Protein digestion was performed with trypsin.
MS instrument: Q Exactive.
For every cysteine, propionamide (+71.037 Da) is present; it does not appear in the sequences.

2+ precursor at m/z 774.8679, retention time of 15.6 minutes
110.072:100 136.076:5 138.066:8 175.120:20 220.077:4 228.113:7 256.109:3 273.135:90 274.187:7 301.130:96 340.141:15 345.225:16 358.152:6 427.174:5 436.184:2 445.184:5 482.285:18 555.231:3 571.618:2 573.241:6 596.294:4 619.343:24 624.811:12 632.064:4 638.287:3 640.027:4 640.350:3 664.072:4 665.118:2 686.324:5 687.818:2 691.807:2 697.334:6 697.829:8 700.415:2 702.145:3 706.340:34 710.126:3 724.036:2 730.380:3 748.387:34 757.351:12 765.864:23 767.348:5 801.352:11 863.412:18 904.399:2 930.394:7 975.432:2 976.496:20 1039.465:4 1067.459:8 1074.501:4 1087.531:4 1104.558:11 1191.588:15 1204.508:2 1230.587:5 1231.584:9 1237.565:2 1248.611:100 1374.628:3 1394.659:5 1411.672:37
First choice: HYGSQIDEHHAVR
Est. probability: 50%
Other candidates: HYGSQLDEHHAVR (50%)
Neutral mass: 1547.721 Da
Explained peaks (top candidate): immonium H at 110.072, immonium Y at 136.076, y1 at 175.120, a2 at 273.135, y2 at 274.187, b2 at 301.130, b3-H2O at 340.141, y3 at 345.225, b3 at 358.152, b4-H2O at 427.174, internal YGSQ at 436.184, b4 at 445.184, y4 at 482.285, b5-H2O at 555.231, b5 at 573.241, y10^2+ at 596.294, y5 at 619.343, y11^2+ at 624.811, b11^2+ at 638.287, b6 at 686.324, b12^2+ at 687.818, y12-H2O^2+ at 697.334, y12-NH3^2+ at 697.829, y12^2+ at 706.340, y6-H2O at 730.380, y6 at 748.387, parent-H2O^2+ at 765.864, b7 at 801.352, y7 at 863.412, b8 at 930.394, y8 at 976.496, a9 at 1039.465, b9 at 1067.459, y9-NH3 at 1087.531, y9 at 1104.558, y10 at 1191.588, b10 at 1204.508, y11-H2O at 1230.587, y11-NH3 at 1231.584, y11 at 1248.611, b12 at 1374.628, y12-NH3 at 1394.659, y12 at 1411.672